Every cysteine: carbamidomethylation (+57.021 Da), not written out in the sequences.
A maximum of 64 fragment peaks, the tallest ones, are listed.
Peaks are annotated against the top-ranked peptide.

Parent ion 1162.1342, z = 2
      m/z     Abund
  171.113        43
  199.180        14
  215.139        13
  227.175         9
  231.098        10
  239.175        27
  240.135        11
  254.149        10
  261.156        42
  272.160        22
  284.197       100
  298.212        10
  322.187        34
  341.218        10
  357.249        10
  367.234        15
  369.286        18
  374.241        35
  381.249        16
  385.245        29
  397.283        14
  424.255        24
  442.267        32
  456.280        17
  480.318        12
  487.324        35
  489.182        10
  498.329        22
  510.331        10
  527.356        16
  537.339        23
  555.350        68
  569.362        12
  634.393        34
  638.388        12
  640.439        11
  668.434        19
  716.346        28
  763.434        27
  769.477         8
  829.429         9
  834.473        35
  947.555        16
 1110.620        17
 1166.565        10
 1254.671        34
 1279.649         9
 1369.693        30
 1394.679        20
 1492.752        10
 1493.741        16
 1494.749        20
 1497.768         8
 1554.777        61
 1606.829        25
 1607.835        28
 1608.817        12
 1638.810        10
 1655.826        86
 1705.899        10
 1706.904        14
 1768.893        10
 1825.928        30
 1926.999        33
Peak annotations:
m/z 261.156: y2 +NK
m/z 374.241: y3 +L
m/z 487.324: y4 +L
m/z 634.393: y5 +F
m/z 763.434: y6 +E
m/z 834.473: y7 +A
m/z 947.555: y8 +L
m/z 1110.620: y9 +Y
m/z 1254.671: y11 +GS
m/z 1369.693: y12 +D
m/z 1497.768: y13 +Q
m/z 1554.777: y14 +G
m/z 1655.826: y15 +T
m/z 1825.928: y17 +GI
m/z 1926.999: y18 +T
m/z 171.113: b2 +VA
m/z 284.197: b3 +L
m/z 397.283: b4 +I
m/z 498.329: b5 +T
m/z 555.350: b6 +G
m/z 668.434: b7 +I
m/z 769.477: b8 +T
m/z 1638.810: y15-NH3
m/z 480.318: b5-H2O
m/z 537.339: b6-H2O
m/z 369.286: a4
m/z 527.356: a6
m/z 640.439: a7
m/z 199.180: internal LI-CO
m/z 215.139: internal IT
m/z 227.175: internal LI
m/z 254.149: internal ITG-H2O
m/z 272.160: internal ITG
m/z 298.212: internal ALI
m/z 341.218: internal LLN
m/z 385.245: internal LITG
Call: VALITGITGQDGSYLAEFLLNK (very strong, 99%)
PTMs: none
Monoisotopic mass: 2322.2471 Da
Bonds covered: 18 of 21
Protein match: GDP-mannose 4,6-dehydratase (NEMVEDRAFT_v1g248392, A7T0R9)
Residues: 11-32
Taxon: Nematostella vectensis
Order not shown by the fragments: V1-A2, G12-S13, N21-K22
Probable second peptide in the scan: TEEEKVIVDILENQLMDFR [z=2] - b2 231.098, y2 322.187, b4 489.182, b6 716.346, b7 829.429, y12 1492.752

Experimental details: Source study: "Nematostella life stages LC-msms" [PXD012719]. Sample species: Nematostella vectensis. The digesting enzyme was trypsin. Spectra from Q Exactive, fragmentation method HCD.